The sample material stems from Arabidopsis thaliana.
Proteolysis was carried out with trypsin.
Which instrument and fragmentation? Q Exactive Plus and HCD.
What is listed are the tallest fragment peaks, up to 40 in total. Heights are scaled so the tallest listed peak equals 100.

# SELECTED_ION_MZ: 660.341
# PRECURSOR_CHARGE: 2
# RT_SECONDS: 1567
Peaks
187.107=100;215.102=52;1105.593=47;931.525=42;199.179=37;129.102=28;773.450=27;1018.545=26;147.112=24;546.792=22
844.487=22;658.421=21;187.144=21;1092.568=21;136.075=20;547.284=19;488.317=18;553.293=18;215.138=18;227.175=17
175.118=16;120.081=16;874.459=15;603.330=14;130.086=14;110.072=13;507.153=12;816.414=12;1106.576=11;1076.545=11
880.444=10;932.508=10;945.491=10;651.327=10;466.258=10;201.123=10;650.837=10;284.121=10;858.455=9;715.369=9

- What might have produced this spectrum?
  DVSSSADGLK[GG]VK (confidence 99%)

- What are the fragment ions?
  129.102 is y1-H2O; 130.086 is y1-NH3; 147.112 is y1; 187.107 is a2; 215.102 is b2; 284.121 is b3-H2O; 466.258 is y8 2+; 488.317 is y3; 553.293 is y10 2+; 651.327 is p-H2O 2+; 658.421 is y5; 773.450 is y6; 844.487 is y7; 931.525 is y8; 1018.545 is y9; 1105.593 is y10

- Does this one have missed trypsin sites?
  Zero.

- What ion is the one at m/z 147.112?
  The ion y1 accounts for m/z 147.112: the last residue (K), charge 1+.

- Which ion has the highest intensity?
  The annotation at m/z 187.107 is a2, which stands for the first 2 residues (DV), charge 1+, minus CO.

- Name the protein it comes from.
  E3 ubiquitin-protein ligase UPL2 (UPL2, Q8H0T4), residues 2754 to 2765; the same sequence is also encoded elsewhere (other genes: 4).